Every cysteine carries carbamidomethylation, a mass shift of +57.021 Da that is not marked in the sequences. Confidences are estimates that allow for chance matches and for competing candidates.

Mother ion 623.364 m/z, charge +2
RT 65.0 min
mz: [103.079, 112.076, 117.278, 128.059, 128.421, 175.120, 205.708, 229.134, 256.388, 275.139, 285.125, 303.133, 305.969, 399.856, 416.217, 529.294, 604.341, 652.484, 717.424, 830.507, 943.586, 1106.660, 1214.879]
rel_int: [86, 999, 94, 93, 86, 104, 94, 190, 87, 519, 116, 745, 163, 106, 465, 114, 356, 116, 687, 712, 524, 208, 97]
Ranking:
* [+42.0106]-PYLLISTQIR, 99%
Formula: C58H96N14O16
Intensity explained: 82%
Backbone bonds with an ion: 6 of 9
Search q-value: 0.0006
From protein: GTP cyclohydrolase 1 feedback regulatory protein (GCHFR, P30047)
Position in protein: 2-11
Taxon: Homo sapiens
Precursor neutral mass: 1244.713 Da
Residues the ladder does not order: S6-I9
Annotated peaks:
112.08  a1
175.12  y1
275.14  a2
285.13  b2-H2O
303.13  b2
416.22  b3
529.29  b4
604.34  y5
717.42  y6
830.51  y7
943.59  y8
1106.66  y9

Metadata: Derived from Homo sapiens. The sample: run type: fraction series; material: kidney cortex biopsy, pooled; fraction: gel slice 24. The digesting enzyme was trypsin. Acquired on Q Exactive HF.